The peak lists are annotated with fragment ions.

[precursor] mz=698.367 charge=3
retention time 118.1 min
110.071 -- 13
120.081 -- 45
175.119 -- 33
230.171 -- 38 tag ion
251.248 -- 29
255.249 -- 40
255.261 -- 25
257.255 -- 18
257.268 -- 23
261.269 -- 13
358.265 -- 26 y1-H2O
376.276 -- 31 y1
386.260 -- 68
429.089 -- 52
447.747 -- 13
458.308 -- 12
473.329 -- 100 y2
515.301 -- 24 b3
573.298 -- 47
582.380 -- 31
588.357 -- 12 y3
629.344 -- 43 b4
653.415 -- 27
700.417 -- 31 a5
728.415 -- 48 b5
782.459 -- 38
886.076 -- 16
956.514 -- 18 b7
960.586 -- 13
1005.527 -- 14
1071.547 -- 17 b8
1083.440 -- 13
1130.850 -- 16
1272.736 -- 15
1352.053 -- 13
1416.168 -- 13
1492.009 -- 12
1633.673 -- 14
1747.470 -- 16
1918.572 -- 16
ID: [TMT6plex]-GLDNVVEDTM[Oxidation]SVDPK[TMT6plex]
Est. probability: 99%
Mods: a TMT 6/10/11-plex tag on the N-terminus, oxidation on M10 and a TMT 6/10/11-plex tag on K15; Chemical formula: C83[13C]8H151N19[15N]2O32S; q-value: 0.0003; Source protein: Vigilin (A0A3Q2GMX5); Neutral mass: 2092.079 Da; Order not fixed by the main ion series: G1-D3, V6-E7, T9-V12

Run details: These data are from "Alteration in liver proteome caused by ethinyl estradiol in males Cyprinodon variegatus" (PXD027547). The biological source of the sample is Cyprinodon variegatus. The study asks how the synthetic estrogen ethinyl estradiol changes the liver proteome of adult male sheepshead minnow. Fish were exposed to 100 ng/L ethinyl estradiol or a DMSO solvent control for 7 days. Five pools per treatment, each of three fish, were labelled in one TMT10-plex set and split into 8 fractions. Sample conditions: run type: fraction series; material: liver; sex: male; TMT mix: 5 ethinyl estradiol 100 ng/L pools and 5 solvent control (DMSO) pools; time: 7 days exposure. Proteins were digested with trypsin. Acquisition was done on LTQ Orbitrap Elite.